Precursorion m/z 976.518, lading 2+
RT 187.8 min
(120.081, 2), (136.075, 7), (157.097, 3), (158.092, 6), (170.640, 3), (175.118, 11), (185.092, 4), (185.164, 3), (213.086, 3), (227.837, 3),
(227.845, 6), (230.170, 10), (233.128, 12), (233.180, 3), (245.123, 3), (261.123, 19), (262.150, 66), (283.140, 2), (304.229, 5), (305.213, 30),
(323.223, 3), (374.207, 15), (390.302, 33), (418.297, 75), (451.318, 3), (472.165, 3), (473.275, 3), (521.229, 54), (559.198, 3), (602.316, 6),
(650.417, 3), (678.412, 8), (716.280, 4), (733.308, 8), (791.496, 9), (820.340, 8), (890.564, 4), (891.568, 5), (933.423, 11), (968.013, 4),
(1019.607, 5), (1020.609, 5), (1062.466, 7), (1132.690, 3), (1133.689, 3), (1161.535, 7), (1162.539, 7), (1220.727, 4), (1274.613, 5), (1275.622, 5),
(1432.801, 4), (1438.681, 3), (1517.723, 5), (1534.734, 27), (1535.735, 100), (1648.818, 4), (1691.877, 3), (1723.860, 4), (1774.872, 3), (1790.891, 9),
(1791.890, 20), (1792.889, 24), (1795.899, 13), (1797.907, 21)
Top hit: [TMTpro]-LPYLVELSPDGSDSR, probability 0.99
Calculated monoisotopic mass: 1951.0223 Da | Intensity explained: 64% | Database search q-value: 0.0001 | Residues whose order the peaks leave open: P2-Y3, P9-D10, G11-D13
Peaks accounted for:
136.075 → Imm-Y
157.097 → int SP-CO
158.092 → y1-NH3
175.118 → y1
185.092 → int SP
213.086 → int PD
233.128 → int PY-CO
245.123 → y2-NH3
261.123 → int PY
262.150 → y2
305.213 → intact tag
374.207 → int PYL
390.302 → a1
418.297 → b1
472.165 → int PDGSD
473.275 → int PYLV
521.229 → y5
559.198 → int PDGSDS
602.316 → int PYLVE
650.417 → a3
678.412 → b3
716.280 → y7-NH3
733.308 → y7
791.496 → b4
820.340 → y8
890.564 → b5
933.423 → y9
1019.607 → b6
1020.609 → b6 isotope
1062.466 → y10
1132.690 → b7
1133.689 → b7 isotope
1161.535 → y11
1162.539 → y11 isotope
1274.613 → y12
1275.622 → y12 isotope
1534.734 → y14

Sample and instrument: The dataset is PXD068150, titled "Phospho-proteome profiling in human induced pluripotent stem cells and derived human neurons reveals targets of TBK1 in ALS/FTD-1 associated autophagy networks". The analysed material came from Homo sapiens. Sample conditions: method: TMTpro 18-plex, Orbitrap HCD MS2. The protein sample was treated with trypsin for digestion. Precursor fragmentation: HCD.